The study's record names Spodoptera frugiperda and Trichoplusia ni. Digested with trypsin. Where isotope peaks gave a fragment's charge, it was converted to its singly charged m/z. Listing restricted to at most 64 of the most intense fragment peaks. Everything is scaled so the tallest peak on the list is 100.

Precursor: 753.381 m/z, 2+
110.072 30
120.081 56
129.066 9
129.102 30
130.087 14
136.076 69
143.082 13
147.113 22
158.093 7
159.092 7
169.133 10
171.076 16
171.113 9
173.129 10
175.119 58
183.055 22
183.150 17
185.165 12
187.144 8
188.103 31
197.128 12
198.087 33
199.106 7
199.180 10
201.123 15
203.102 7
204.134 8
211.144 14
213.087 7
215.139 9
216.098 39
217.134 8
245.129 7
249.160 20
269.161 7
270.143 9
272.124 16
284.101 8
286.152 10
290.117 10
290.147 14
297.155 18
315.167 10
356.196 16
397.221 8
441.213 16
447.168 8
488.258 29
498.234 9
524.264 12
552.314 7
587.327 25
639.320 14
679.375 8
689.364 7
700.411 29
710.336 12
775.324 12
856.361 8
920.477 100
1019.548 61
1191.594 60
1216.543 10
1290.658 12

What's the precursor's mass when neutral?
1504.747 Da, found by subtracting 1.00728 from the m/z and multiplying the difference by 2.

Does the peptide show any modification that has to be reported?
No, there is none to report.

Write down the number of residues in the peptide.
Peptide length = 12 residues.

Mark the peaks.
175.119 is y(1) | 524.264 is y(3) | 710.336 is y(4) | 920.477 is y(6) | 1019.548 is y(7) | 1191.594 is y(9) | 1290.658 is y(10) | 216.098 is b(2) | 315.167 is b(3) | 158.093 is y(1)-NH3 | 198.087 is b(2)-H2O | 297.155 is b(3)-H2O | 188.103 is a(2) | 169.133 is internal-VP-CO | 173.129 is internal-TV-CO | 183.150 is internal-PL-CO | 197.128 is internal-VP | 201.123 is internal-TV | 211.144 is internal-PL | 272.124 is internal-VGD | 397.221 is internal-PLW | 136.076 is immonium Y | 159.092 is immonium W

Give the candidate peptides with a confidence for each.
NTVGDVPLWWYR [very strong]